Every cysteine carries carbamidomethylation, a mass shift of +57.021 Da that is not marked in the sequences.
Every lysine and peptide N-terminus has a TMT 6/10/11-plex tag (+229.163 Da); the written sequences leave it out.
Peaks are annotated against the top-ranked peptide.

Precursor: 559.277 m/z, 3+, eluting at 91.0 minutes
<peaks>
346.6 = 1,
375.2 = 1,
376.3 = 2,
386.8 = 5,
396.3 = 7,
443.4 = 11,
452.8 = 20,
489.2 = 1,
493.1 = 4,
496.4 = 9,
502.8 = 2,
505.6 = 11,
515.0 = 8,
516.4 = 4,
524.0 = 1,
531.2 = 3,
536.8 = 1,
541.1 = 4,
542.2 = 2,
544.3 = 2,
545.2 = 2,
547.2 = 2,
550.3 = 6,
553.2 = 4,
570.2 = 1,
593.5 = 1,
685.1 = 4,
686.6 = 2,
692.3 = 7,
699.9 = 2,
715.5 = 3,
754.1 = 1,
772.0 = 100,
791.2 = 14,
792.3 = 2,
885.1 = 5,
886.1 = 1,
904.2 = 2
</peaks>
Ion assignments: 685.1 y6 | 386.8 y7 2+ | 885.1 y8 | 443.4 y8 2+ | 692.3 b3 | 791.2 b4 | 452.8 b5 2+ | 496.4 b6 2+ | 772.0 b11 2+ or y7 | 792.3 b4 13C | 886.1 y8 13C
Rank 1: FWEVISDEHGID
Confidence in the match: 0.99
Chemical formula: C74[13C]4H111N16[15N]O24; Monoisotopic mass: 1674.8092 Da; Neutral mass: 1674.809 Da

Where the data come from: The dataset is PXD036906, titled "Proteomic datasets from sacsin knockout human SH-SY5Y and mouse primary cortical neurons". The sample was taken from Mus musculus. The proteins underwent trypsin digestion. Note that fragmentation was by CID. The fragment scans are low resolution (about ±0.5 m/z).